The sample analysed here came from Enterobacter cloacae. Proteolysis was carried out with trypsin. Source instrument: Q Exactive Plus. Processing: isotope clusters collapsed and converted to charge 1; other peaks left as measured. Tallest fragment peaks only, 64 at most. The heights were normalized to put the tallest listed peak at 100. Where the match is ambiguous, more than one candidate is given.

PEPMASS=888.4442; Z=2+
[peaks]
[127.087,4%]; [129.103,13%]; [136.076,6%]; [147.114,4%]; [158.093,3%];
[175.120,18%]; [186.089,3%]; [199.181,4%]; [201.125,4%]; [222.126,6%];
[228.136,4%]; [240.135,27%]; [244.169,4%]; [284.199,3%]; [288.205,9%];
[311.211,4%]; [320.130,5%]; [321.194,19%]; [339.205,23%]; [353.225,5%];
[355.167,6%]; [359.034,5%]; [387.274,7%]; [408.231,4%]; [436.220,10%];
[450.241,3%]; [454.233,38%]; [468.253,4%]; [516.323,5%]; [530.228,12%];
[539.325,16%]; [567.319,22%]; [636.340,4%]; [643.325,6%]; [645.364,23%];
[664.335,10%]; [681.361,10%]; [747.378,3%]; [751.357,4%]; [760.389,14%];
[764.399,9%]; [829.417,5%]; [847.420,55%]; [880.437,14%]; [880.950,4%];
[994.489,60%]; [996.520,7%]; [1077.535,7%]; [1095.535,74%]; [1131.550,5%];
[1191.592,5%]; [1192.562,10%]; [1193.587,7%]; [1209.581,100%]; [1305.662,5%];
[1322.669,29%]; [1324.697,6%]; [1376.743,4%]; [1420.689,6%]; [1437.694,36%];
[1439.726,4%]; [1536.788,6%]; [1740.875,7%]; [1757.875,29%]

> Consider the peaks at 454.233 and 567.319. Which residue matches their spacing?
The difference is 113.086, which corresponds to leucine or isoleucine (L/I), residue mass 113.084.

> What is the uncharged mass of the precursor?
The neutral mass is 1774.874 Da, from (m/z − 1.00728) × 2.

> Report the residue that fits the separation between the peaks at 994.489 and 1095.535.
Delta = 101.046; match: threonine (T) (residue mass 101.048).

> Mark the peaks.
175.12 y1 +R
288.21 y2 +L
387.27 y3 +V
645.36 y5 +EE
760.39 y6 +D
847.42 y7 +S
994.49 y8 +F
1095.54 y9 +T
1209.58 y10 +N
1322.67 y11 +L
1437.69 y12 +D
240.14 b2 +[Gln->pyro-Glu]-QK
339.21 b3 +V
454.23 b4 +D
567.32 b5 +L
681.36 b6 +N
158.09 y1-NH3
829.42 y7-H2O
1077.54 y9-H2O
1192.56 y10-NH3
222.13 b2-H2O
321.19 b3-H2O
436.22 b4-H2O
664.34 b6-NH3
764.40 b7-H2O
311.21 a3
539.33 a5
228.14 int LN

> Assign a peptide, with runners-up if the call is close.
{"[Gln->pyro-Glu]-QKVDLNTFSDEEVLR": 0.99}

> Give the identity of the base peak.
Ion: y10. m/z: 1209.581. Corresponds to the last 10 residues (NTFSDEEVLR), charge 1+.